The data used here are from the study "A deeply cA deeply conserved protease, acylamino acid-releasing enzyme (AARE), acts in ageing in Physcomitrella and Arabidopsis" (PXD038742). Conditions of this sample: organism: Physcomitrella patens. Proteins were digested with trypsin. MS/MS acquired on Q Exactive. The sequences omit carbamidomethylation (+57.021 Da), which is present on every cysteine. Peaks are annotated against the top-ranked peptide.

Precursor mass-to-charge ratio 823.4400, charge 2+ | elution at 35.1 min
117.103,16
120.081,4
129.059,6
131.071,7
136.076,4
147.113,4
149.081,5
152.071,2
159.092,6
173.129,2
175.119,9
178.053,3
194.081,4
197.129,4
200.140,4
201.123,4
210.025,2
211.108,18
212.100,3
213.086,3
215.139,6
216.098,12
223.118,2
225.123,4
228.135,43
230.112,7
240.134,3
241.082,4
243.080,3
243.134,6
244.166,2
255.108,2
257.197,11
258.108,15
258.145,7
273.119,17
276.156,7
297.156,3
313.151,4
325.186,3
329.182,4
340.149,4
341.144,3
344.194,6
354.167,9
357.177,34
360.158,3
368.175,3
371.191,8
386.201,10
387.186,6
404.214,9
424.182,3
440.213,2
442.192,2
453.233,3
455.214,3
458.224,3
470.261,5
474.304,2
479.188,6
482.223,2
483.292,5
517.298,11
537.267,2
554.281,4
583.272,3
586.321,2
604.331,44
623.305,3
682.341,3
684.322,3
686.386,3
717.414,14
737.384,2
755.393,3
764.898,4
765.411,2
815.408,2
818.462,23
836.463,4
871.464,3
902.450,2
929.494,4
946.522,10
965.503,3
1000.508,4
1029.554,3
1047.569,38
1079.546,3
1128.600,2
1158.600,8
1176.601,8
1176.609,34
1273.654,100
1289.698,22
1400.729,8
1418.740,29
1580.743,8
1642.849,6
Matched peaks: y1+ = 147.113, y2+ = 276.156, y3+ = 404.214, y4+ = 517.298, y5+ = 604.331, y6+ = 717.414, y7+ = 818.462, y8+ = 946.522, y9+ = 1047.569, y10+ = 1176.609, y11+ = 1289.698, y12+ = 1418.740, b2+ = 228.135, b3+ = 357.177, b4+ = 470.261, y2-H2O+ = 258.145, y3-H2O+ = 386.201, y3-NH3+ = 387.186, y5-H2O+ = 586.321, y8-NH3+ = 929.494, y9-H2O+ = 1029.554, y10-H2O+ = 1158.600, y12-H2O+ = 1400.729, y13-H2O++ = 764.898, b2-NH3+ = 211.108, b3-NH3+ = 340.149, b4-NH3+ = 453.233, b6-H2O+ = 682.341, a2+ = 200.140, a3+ = 329.182, int IS-CO = 173.129, int TI-H2O = 197.129, int IS = 201.123, int TI = 215.139, int EL-H2O = 225.123, int TQ = 230.112, int EL = 243.134, int QE = 258.108, int QEL = 371.191, int SLQE = 458.224
Proposed peptide: VQELETQTISLQEK 99%
Elemental formula: C70H120N18O27; Calculated mass: 1644.8570 Da; Error: +5.1 ppm; Bonds covered: 12 of 13; Stretches of unproven order: V1-Q2